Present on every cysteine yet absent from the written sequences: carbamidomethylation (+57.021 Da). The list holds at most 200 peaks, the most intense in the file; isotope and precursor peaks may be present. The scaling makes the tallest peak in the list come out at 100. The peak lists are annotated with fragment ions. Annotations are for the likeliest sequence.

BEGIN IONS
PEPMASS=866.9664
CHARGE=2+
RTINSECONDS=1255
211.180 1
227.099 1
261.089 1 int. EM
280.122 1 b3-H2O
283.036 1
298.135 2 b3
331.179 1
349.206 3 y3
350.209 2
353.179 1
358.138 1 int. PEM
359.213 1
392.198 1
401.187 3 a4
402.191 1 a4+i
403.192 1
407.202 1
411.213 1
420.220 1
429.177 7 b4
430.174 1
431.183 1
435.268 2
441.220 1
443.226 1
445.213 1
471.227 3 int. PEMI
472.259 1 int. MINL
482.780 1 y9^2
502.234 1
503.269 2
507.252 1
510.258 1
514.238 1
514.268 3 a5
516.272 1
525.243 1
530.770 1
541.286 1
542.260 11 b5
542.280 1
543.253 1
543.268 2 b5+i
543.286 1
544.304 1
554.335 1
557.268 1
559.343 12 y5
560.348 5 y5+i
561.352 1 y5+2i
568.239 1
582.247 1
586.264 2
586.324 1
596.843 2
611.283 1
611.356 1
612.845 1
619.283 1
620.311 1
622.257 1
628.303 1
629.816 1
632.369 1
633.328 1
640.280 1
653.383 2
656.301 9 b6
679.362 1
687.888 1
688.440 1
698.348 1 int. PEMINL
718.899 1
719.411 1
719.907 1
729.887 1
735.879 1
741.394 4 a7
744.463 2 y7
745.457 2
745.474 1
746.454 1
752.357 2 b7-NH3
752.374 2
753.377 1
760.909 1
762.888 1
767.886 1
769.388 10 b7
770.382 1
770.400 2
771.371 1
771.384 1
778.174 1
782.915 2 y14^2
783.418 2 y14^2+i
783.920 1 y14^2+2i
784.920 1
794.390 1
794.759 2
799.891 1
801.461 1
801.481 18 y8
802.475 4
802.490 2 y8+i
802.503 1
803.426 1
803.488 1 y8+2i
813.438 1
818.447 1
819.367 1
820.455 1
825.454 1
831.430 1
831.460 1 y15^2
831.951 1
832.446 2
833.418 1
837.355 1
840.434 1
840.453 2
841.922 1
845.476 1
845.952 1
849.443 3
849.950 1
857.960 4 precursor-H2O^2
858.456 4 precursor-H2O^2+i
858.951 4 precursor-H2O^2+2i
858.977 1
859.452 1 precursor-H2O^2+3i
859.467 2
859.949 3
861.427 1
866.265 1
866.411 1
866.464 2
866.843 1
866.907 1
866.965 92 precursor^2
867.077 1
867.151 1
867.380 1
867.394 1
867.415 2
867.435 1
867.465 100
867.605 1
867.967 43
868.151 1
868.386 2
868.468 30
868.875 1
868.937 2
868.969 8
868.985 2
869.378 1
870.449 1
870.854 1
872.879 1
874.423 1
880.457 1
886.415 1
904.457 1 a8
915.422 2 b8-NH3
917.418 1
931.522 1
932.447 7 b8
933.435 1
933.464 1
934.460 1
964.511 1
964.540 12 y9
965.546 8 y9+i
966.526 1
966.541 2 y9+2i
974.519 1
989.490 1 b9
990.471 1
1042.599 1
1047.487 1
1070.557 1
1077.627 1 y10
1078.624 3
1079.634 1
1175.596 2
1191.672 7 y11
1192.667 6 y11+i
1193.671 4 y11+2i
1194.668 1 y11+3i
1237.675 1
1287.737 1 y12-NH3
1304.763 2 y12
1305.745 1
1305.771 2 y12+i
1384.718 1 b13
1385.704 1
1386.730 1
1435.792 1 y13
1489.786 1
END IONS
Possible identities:
1. APEMINLYGGKPITTK [99%]
Mods: none; Matched intensity: 45%; Backbone bonds with an ion: 11 of 15; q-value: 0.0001; Protein's organism: Homo sapiens

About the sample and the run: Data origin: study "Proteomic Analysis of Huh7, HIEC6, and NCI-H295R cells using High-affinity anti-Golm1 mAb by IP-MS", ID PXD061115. This sample is of Homo sapiens origin. Experimental condition: strain: NCI-H295R; treatment: control IgG pull-down; extract: immunoprecipitation. Cleavage enzyme: trypsin. Instrument for these spectra: Bruker Daltonics timsTOF series.